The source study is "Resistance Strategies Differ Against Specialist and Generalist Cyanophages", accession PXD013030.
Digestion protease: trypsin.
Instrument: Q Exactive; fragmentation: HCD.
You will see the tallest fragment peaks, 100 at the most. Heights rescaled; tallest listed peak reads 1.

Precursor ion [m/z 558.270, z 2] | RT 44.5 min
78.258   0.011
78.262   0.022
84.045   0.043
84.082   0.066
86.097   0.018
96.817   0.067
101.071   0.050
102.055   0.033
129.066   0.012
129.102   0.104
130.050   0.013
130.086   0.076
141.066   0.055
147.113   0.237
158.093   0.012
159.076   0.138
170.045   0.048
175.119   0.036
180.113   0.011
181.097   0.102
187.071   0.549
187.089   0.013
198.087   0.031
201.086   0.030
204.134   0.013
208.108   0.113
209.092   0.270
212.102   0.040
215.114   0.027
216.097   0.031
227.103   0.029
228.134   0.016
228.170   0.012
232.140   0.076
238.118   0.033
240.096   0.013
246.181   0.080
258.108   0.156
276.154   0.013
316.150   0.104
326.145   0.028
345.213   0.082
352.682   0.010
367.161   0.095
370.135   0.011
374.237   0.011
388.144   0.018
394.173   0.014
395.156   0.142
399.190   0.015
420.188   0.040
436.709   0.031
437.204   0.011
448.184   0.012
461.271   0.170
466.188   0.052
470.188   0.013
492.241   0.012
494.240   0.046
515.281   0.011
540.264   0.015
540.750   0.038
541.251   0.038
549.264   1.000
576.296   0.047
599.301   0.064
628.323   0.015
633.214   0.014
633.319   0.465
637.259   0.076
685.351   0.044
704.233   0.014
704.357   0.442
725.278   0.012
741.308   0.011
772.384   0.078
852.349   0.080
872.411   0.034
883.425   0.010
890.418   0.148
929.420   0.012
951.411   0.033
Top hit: QPGEAGDSQVK (99%)
Mods: none | Elemental formula: C45H74N14O19 | Calculated monoisotopic mass: 1114.5255 Da | Bond coverage: 9 of 10 | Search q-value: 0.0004 | Measured neutral mass: 1114.525 Da | Stretches of unproven order: G3-E4
Annotation: 84.045 -> Imm-E-H2O, 84.082 -> Imm-K-NH3, 101.071 -> a1, 102.055 -> Imm-E, 129.066 -> internal-AG, 129.102 -> y1-H2O, 130.086 -> y1-NH3, 147.113 -> y1, 159.076 -> internal-GE-CO, 187.071 -> internal-GE, 198.087 -> internal-SQ-H2O, 201.086 -> internal-EA, 208.108 -> b2-H2O, 209.092 -> b2-NH3, 216.097 -> internal-SQ, 228.134 -> internal-QV, 228.170 -> y2-H2O, 240.096 -> internal-GEA-H2O, 246.181 -> y2, 258.108 -> internal-GEA, 352.682 -> y7^2, 374.237 -> y3, 388.144 -> internal-GDSQ, 394.173 -> b4-H2O, 395.156 -> b4-NH3, 436.709 -> y9-H2O^2, 437.204 -> y9-NH3^2, 461.271 -> y4, 466.188 -> b5-NH3, 494.240 -> y10^2, 549.264 -> precursor-H2O^2, 576.296 -> y5, 633.319 -> y6, 637.259 -> b7-H2O, 704.357 -> y7, 725.278 -> b8-NH3, 852.349 -> b9-H2O, 872.411 -> y9-H2O, 890.418 -> y9, 951.411 -> b10-H2O